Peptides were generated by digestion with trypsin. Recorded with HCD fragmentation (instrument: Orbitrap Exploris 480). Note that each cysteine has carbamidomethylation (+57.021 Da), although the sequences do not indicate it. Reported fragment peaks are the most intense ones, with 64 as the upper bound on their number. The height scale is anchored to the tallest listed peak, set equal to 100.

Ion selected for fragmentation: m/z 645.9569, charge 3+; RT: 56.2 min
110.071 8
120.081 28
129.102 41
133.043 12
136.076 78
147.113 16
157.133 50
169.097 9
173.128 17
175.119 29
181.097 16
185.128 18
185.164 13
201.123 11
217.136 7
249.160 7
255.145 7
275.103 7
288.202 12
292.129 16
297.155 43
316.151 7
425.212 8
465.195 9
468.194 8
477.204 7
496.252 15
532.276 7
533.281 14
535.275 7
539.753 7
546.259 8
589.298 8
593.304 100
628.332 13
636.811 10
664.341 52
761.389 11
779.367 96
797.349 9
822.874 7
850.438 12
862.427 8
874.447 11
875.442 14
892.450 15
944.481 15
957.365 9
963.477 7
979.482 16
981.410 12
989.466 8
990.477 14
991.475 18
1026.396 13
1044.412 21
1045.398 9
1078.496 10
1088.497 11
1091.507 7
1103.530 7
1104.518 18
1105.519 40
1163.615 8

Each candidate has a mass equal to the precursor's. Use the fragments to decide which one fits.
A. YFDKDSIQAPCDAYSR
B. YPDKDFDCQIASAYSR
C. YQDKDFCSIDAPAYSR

C = YQDKDFCSIDAPAYSR. Matched b and y ions: 3 for A, 3 for B and 14 for C.

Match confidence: 99%
Fragment annotation: 120.08 is imm F, 133.04 is imm C(cam), 136.08 is imm Y, 169.10 is int(AP), 173.13 is int(SI-CO), 175.12 is y(1), 201.12 is int(SI), 275.10 is b(2)-NH3, 292.13 is b(2), 297.16 is y(5)^2, 316.15 is int(SID), 425.21 is y(3), 496.25 is y(4), 593.30 is y(5), 664.34 is y(6), 779.37 is y(7), 797.35 is b(6), 822.87 is y(14)^2, 874.45 is y(8)-H2O, 892.45 is y(8), 957.37 is b(7), 979.48 is y(9), 1026.40 is b(8)-H2O, 1044.41 is b(8)